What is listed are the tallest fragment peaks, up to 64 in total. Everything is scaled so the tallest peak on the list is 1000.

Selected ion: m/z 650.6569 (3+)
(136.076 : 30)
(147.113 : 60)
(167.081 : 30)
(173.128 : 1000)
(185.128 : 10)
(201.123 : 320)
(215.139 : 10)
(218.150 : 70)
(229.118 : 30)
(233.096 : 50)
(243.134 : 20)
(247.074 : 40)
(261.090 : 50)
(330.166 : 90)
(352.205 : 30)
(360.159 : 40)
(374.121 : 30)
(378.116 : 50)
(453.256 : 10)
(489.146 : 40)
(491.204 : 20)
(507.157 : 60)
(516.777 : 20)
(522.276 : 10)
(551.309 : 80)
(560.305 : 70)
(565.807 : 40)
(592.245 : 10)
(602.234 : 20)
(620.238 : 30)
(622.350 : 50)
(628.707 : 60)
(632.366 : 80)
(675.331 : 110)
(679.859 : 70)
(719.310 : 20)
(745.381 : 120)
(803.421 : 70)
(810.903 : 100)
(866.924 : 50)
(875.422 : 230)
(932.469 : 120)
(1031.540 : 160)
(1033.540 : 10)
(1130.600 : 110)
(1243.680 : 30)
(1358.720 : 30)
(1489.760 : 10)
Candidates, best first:
  SIEMMDIVVEKN[+0.9840]GEGVAK: very high
PTMs: deamidation on N12
Calculated monoisotopic mass: 1948.9486 Da
Explained intensity: 85%
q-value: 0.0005
Source protein: Potassium voltage-gated channel subfamily B member 1 (Kcnb1, Q03717)
Organism: Mus musculus
Annotation:
* 147.113 = y1
* 173.128 = a2
* 201.123 = b2
* 215.139 = int. IE-CO
* 218.150 = y2
* 229.118 = int. DI
* 233.096 = int. EM-CO
* 243.134 = int. IE
* 247.074 = int. MD
* 261.090 = int. EM
* 330.166 = b3
* 360.159 = int. MDI
* 378.116 = int. MMD
* 507.157 = int. EMMD
* 560.305 = y6
* 565.807 = y11²⁺
* 592.245 = b5
* 622.350 = y12²⁺
* 675.331 = y7
* 679.859 = y13²⁺
* 745.381 = y14²⁺
* 803.421 = y8
* 810.903 = y15²⁺
* 875.422 = y16²⁺
* 932.469 = y9
* 1031.540 = y10
* 1130.600 = y11
* 1243.680 = y12
* 1358.720 = y13
* 1489.760 = y14

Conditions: This one is from Mus musculus. Experimental condition: material: brain. Cleaved with trypsin. Spectra from Q Exactive.